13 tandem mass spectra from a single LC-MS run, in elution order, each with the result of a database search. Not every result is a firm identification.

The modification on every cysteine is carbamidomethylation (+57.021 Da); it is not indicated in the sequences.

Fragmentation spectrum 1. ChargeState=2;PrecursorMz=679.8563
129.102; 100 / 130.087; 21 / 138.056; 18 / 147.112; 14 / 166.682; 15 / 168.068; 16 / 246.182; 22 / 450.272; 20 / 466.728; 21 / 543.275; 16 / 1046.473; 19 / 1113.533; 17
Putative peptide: AKINHETDGFVK - highly likely, 90%
Theoretical neutral mass: 1357.6990 Da; Precursor neutral mass: 1357.698 Da; Stretches of unproven order: A1-N4, H5-D8, G9-F10
Matched peaks:
| m/z | ion |
|---|---|
| 129.10 | y1-18 |
| 130.09 | y1-17 |
| 147.11 | y1 |
| 246.18 | y2 |
| 450.27 | y4 |
| 466.73 | y8^2 |
| 1113.53 | b10 |

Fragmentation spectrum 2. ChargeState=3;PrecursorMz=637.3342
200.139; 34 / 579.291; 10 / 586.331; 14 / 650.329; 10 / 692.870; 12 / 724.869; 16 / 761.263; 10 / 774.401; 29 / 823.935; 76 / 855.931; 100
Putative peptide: AKYVGRPASASTAAGLM[Oxidation]SR - highly likely, 90%
Theoretical neutral mass: 1908.9840 Da; Precursor neutral mass: 1908.981 Da; Stretches of unproven order: A1-K2, G5-A13, G15-R19
Matched peaks:
| m/z | ion |
|---|---|
| 200.14 | b2 |
| 579.29 | y5 |
| 586.33 | y6-64 |
| 650.33 | y6 |
| 692.87 | y15-64^2 |
| 724.87 | y15^2 |
| 774.40 | y16^2 |
| 823.94 | y17-64^2 |
| 855.93 | y17^2 |

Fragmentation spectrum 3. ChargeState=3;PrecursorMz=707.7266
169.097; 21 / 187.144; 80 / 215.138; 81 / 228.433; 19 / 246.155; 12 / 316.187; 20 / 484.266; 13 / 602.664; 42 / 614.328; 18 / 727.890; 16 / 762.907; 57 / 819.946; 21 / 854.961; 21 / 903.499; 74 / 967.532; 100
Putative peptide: TLTPAIAADTAKPAGKPAAEAR - highly likely, 90%
Theoretical neutral mass: 2120.1590 Da; Precursor neutral mass: 2120.158 Da; Stretches of unproven order: T1-L2, A5-I6, A7-K12, P13-K16, P17-E20, A21-R22
Matched peaks:
| m/z | ion |
|---|---|
| 169.10 | int(PA) |
| 187.14 | a2 |
| 215.14 | b2 |
| 246.16 | y2 |
| 316.19 | b3 |
| 484.27 | y10^2 |
| 602.66 | y19^3 |
| 614.33 | y6 |
| 762.91 | y16^2 |
| 854.96 | y18^2 |
| 903.50 | y19^2 |
| 967.53 | y10 |

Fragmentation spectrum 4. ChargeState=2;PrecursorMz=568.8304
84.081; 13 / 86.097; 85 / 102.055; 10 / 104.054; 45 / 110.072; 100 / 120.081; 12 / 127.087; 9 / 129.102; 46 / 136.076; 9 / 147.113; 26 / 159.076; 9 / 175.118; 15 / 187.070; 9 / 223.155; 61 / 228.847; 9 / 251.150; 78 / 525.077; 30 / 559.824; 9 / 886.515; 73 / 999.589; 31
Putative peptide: HLTNIQAALR - highly likely, 90%
Theoretical neutral mass: 1135.6462 Da; Precursor neutral mass: 1135.646 Da; Stretches of unproven order: T3-L9
Matched peaks:
| m/z | ion |
|---|---|
| 86.10 | Imm-L/I |
| 110.07 | Imm-H |
| 175.12 | y1 |
| 223.16 | a2 |
| 251.15 | b2 |
| 559.82 | precursor-18^2 |
| 886.52 | y8 |
| 999.59 | y9 |

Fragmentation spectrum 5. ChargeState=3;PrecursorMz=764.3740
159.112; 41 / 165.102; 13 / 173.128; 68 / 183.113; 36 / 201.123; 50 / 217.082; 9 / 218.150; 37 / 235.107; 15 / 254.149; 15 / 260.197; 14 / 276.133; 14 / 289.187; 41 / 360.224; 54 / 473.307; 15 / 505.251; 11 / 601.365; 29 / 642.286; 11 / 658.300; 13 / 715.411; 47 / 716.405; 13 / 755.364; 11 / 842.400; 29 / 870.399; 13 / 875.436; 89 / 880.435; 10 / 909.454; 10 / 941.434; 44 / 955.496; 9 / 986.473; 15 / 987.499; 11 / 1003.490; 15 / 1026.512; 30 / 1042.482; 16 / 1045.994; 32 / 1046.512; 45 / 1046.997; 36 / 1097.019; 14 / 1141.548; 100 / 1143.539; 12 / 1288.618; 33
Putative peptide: VTASDRPDLADFQCNGALAAAK - almost certain, 99%
Theoretical neutral mass: 2290.1012 Da; Precursor neutral mass: 2290.100 Da; Stretches of unproven order: V1-T2, A3-D5, R6-D8, G16-A17, A21-K22
Matched peaks:
| m/z | ion |
|---|---|
| 173.13 | a2 |
| 183.11 | b2-18 |
| 201.12 | b2 |
| 218.15 | y2 |
| 254.15 | b3-18 |
| 276.13 | int(FQ) |
| 289.19 | y3 |
| 360.22 | y4 |
| 473.31 | y5 |
| 505.25 | b10-17^2 |
| 601.37 | y7 |
| 715.41 | y8 |
| 842.40 | b8 |
| 875.44 | y9 |
| 909.45 | y17^2 |
| 955.50 | b9 |
| 986.47 | y10-17 |
| 1003.49 | y10 |
| 1026.51 | b10 |
| 1045.99 | y20^2 |
| 1141.55 | b11 |
| 1288.62 | b12 |

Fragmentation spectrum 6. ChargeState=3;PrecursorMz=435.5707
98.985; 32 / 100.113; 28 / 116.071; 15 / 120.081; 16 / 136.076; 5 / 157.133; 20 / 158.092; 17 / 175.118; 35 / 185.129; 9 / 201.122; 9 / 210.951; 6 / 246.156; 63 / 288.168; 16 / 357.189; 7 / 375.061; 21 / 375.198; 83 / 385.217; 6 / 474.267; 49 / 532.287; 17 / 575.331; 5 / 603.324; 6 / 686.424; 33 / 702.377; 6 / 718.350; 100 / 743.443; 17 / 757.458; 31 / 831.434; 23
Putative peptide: LRDFADLVEAR - almost certain, 99%
Theoretical neutral mass: 1303.6884 Da; Precursor neutral mass: 1303.690 Da; Stretches of unproven order: L1-D3
Matched peaks:
| m/z | ion |
|---|---|
| 120.08 | Imm-F |
| 158.09 | y1-17 |
| 175.12 | y1 |
| 246.16 | y2 |
| 357.19 | y3-18 |
| 375.20 | y3 |
| 385.22 | b3 |
| 474.27 | y4 |
| 532.29 | b4 |
| 575.33 | a5 |
| 603.32 | b5 |
| 702.38 | y6 |
| 718.35 | b6 |
| 831.43 | b7 |

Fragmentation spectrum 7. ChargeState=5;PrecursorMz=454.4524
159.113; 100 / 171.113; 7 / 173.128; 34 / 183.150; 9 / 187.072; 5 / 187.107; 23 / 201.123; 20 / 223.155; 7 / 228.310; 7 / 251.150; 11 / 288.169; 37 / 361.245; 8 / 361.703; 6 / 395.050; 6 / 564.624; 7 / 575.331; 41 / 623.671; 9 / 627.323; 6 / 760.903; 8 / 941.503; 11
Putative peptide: ISVTPLHIDLTHNETVHTLK - about even, 60%
Precursor neutral mass: 2267.226 Da
Matched peaks:
| m/z | ion |
|---|---|
| 173.13 | a2 |
| 201.12 | b2 |
| 361.25 | y3 |
| 760.90 | y13^2 |
| 941.50 | y8 |

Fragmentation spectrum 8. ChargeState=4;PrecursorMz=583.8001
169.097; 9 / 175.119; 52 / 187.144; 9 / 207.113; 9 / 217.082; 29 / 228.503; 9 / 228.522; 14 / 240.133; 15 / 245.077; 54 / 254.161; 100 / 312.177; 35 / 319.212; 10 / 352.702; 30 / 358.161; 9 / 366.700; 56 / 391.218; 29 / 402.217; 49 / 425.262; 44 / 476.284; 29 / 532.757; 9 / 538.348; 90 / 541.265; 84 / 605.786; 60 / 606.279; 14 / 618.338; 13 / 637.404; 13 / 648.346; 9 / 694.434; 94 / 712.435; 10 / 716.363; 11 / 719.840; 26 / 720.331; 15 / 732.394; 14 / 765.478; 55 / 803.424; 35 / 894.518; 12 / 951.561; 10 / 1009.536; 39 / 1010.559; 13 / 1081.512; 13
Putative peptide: RPHIGGNAYDELDEAGVLLHR - almost certain, 99%
Theoretical neutral mass: 2331.1720 Da; Precursor neutral mass: 2331.171 Da; Stretches of unproven order: R1-P2, I4-G6, Y9-D10
Matched peaks:
| m/z | ion |
|---|---|
| 175.12 | y1 |
| 217.08 | int(DE-28) |
| 245.08 | int(DE) |
| 254.16 | b2 |
| 312.18 | y2 |
| 319.21 | y5^2 |
| 358.16 | int(DEL) |
| 366.70 | b7^2 |
| 391.22 | b3 |
| 402.22 | b8^2 |
| 425.26 | y3 |
| 532.76 | b10-17^2 |
| 538.35 | y4 |
| 541.27 | b10^2 |
| 605.79 | b11^2 |
| 618.34 | b6 |
| 637.40 | y5 |
| 694.43 | y6 |
| 719.84 | b13^2 |
| 732.39 | b7 |
| 765.48 | y7 |
| 803.42 | b8 |
| 894.52 | y8 |
| 1009.54 | y9 |
| 1081.51 | b10 |

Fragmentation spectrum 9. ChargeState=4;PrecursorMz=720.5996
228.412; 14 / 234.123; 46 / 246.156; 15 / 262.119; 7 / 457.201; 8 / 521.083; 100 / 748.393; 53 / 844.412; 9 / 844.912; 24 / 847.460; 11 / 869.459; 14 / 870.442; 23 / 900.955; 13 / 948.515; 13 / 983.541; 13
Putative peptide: NFTQCDSLLIGKDCAAHTVPYIEAR - highly likely, 90%
Theoretical neutral mass: 2878.3742 Da; Precursor neutral mass: 2878.369 Da; Stretches of unproven order: N1-F2, T3-L9, G11-H17, P20-E23, A24-R25
Matched peaks:
| m/z | ion |
|---|---|
| 234.12 | a2 |
| 246.16 | y2 |
| 262.12 | b2 |
| 748.39 | y6 |
| 844.41 | y15^2 |
| 847.46 | y7 |
| 900.96 | y16^2 |
| 948.52 | y8 |

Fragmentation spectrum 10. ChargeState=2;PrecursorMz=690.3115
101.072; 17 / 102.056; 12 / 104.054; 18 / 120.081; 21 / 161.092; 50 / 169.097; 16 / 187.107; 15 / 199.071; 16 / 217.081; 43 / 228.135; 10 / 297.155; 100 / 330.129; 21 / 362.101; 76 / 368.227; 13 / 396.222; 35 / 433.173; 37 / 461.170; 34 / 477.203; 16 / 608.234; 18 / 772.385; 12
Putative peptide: MDDVFPAQVSEAA - highly likely, 90%
Theoretical neutral mass: 1378.6075 Da; Precursor neutral mass: 1378.608 Da; Stretches of unproven order: M1-D3, P6-E11
Matched peaks:
| m/z | ion |
|---|---|
| 101.07 | Imm-Q |
| 102.06 | Imm-E |
| 104.05 | Imm-M |
| 120.08 | Imm-F |
| 161.09 | y2 |
| 297.16 | int(PAQ) |
| 330.13 | int(DDV) |
| 362.10 | b3 |
| 396.22 | int(PAQV) |
| 433.17 | a4 |
| 461.17 | b4 |
| 608.23 | b5 |
| 772.39 | y8 |

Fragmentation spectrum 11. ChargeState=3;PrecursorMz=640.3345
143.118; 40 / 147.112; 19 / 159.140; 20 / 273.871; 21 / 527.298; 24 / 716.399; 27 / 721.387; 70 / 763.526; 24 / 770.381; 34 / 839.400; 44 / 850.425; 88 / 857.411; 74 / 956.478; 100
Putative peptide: RQIEQDSVLEDAAAFVK - highly likely, 90%
Theoretical neutral mass: 1917.9796 Da; Precursor neutral mass: 1917.982 Da; Stretches of unproven order: R1-E4, Q5-D6, D11-V16
Matched peaks:
| m/z | ion |
|---|---|
| 147.11 | y1 |
| 527.30 | b4 |
| 721.39 | y7 |
| 770.38 | b6 |
| 839.40 | b7-18 |
| 850.43 | y8 |
| 857.41 | b7 |
| 956.48 | b8 |

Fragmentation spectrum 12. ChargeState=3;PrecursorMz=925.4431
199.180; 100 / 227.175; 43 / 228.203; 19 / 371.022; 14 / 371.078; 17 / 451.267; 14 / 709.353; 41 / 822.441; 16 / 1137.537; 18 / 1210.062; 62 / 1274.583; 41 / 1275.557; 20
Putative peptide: LIEPTAYRGEDYGTAEDAIEEYLR - highly likely, 90%
Theoretical neutral mass: 2773.3083 Da; Precursor neutral mass: 2773.307 Da; Stretches of unproven order: P4-A15, E16-A18, Y22-R24
Matched peaks:
| m/z | ion |
|---|---|
| 199.18 | a2 |
| 227.18 | b2 |
| 451.27 | y3 |
| 709.35 | y5 |
| 822.44 | y6 |
| 1137.54 | y9 |
| 1210.06 | y21^2 |
| 1274.58 | y22^2 |

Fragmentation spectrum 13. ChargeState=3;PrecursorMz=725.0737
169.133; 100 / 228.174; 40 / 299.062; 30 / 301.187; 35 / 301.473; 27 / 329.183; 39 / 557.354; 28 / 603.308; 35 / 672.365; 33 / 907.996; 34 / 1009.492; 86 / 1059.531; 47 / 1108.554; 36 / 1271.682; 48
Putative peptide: SAGIKVETASDLVSKLNTAGVL - about even, 60%
Precursor neutral mass: 2172.199 Da
Matched peaks:
| m/z | ion |
|---|---|
| 301.19 | a4 |
| 329.18 | b4 |
| 908.00 | b18^2 |
| 1059.53 | b11 |
| 1271.68 | b13 |

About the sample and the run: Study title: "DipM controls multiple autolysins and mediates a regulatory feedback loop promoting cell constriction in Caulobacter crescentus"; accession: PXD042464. The material is from Caulobacter vibrioides. Recorded for this sample: strain: NA1000 derivative; material: cells; extract: anti-FLAG co-immunoprecipitation after formaldehyde crosslinking. The protease used was trypsin. The spectra come from Q Exactive Plus, and fragmentation was by HCD.